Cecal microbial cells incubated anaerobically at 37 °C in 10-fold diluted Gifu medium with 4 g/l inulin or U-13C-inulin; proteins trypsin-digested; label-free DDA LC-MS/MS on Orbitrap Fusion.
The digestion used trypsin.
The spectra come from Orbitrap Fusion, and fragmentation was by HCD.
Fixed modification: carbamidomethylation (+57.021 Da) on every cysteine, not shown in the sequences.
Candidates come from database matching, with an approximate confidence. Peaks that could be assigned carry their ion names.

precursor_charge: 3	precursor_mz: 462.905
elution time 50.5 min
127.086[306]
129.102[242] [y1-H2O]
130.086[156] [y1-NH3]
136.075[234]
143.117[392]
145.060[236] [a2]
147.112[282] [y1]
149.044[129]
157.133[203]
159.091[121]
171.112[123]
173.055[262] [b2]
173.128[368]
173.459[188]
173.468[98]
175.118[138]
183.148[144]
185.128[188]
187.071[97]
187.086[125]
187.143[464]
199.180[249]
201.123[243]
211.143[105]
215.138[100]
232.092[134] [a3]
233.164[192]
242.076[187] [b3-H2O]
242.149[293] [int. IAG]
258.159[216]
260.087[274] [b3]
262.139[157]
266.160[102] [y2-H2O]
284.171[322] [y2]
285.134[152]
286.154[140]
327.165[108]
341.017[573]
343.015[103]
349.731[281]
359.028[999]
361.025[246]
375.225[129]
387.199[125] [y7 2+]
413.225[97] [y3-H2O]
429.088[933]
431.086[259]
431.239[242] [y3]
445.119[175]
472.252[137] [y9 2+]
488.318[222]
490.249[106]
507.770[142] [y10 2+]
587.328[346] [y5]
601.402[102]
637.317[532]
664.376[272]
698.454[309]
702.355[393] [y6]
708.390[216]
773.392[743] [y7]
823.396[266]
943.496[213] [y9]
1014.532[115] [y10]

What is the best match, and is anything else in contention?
{"DGSIAGIADGVFHK": "99%"}